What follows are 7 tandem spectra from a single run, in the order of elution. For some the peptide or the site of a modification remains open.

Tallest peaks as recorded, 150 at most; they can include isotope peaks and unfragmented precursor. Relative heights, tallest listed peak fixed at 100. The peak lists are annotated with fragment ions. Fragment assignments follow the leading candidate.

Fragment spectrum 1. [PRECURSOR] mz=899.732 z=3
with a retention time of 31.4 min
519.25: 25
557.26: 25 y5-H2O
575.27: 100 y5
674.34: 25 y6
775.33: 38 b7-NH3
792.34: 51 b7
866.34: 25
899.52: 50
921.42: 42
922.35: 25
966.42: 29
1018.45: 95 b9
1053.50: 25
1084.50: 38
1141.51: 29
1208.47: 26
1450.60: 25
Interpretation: KFTDEGNPEPVNNNGYSC(+57.02)VPSDEK
Match probability: 60%
Other contenders: another sequence or form (confidence 40%)

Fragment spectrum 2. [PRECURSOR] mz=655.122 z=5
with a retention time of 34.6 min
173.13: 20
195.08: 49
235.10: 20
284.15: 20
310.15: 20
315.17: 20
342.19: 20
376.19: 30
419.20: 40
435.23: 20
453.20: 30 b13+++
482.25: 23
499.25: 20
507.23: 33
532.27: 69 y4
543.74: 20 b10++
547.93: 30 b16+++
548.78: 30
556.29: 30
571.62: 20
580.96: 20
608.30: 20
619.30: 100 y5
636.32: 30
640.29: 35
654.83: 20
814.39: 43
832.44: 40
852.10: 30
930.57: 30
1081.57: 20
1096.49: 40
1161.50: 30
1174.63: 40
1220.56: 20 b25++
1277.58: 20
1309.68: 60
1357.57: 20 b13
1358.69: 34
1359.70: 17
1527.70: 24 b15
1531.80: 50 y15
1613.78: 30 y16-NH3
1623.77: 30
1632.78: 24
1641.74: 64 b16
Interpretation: HGGPADEERHVGDLGNVTAGKDGVANVSIEDR
Match probability: 90%
Other contenders: none
Chemical formula: C134H215N45O51
Cleavages seen: 8 of 31

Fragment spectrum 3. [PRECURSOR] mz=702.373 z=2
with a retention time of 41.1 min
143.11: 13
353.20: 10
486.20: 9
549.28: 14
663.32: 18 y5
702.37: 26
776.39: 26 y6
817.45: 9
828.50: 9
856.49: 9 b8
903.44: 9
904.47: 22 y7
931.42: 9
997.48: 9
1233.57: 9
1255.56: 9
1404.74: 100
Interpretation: GLTEVKIDEFPR
Match probability: 90%
Other contenders: none
Chemical formula: C63H102N16O20
Cleavages seen: 4 of 11

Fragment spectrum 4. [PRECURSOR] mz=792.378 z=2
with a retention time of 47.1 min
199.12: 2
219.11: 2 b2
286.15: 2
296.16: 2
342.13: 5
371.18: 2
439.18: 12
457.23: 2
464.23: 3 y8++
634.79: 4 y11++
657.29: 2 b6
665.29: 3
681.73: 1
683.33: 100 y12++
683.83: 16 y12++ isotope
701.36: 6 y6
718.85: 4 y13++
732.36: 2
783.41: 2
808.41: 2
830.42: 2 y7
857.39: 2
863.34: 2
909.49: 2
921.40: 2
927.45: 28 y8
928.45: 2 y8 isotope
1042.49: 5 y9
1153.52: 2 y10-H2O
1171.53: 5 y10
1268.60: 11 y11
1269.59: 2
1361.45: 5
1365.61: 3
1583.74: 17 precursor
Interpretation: FAPPEDPEPWSGVR
Match probability: 99%
Other contenders: none
Chemical formula: C73H102N18O22
Cleavages seen: 8 of 13

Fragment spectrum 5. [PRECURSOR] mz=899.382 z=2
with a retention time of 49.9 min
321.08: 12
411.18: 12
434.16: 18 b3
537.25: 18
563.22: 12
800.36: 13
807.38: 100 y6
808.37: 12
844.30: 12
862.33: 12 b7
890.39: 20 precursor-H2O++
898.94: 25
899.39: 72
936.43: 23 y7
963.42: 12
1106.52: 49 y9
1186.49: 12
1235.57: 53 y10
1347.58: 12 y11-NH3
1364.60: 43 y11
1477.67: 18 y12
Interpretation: C(+57.02)C(+57.02)LEEGLEPVC(+57.02)FER
Match probability: 90%
Other contenders: none
Chemical formula: C74H116N20O26S3
Cleavages seen: 6 of 13

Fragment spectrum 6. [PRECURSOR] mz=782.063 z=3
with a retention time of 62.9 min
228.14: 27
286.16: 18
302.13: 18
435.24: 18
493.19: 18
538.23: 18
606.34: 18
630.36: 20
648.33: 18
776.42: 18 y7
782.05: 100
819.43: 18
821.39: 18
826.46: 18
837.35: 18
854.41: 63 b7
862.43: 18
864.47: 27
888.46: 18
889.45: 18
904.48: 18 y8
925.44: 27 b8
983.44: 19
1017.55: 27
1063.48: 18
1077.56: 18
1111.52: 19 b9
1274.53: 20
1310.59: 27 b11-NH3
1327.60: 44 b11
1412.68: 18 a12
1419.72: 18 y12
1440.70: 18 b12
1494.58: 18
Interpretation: (-17.03)-QRTELNEAWDTLQGLTSDRK
Match probability: 90%
Other contenders: none
Chemical formula: C99H158N30O36
Cleavages seen: 6 of 19

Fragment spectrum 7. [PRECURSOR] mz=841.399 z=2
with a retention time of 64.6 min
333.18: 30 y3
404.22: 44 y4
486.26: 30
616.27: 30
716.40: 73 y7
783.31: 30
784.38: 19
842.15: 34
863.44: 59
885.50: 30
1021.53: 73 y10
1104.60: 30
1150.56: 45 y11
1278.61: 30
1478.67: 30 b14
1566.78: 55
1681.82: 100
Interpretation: TSDDIESAFQALAEGK
Match probability: 90%
Other contenders: none
Chemical formula: C71H112N18O29
Cleavages seen: 6 of 15

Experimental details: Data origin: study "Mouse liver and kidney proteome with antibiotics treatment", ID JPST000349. Sample species: Mus musculus. Liver and kidney membrane fractions (crude and plasma membrane), digested and analysed on a TripleTOF 5600 in information-dependent acquisition mode. Recorded for this sample: material: liver. Digestion protease: trypsin. Data acquired on TripleTOF 5600.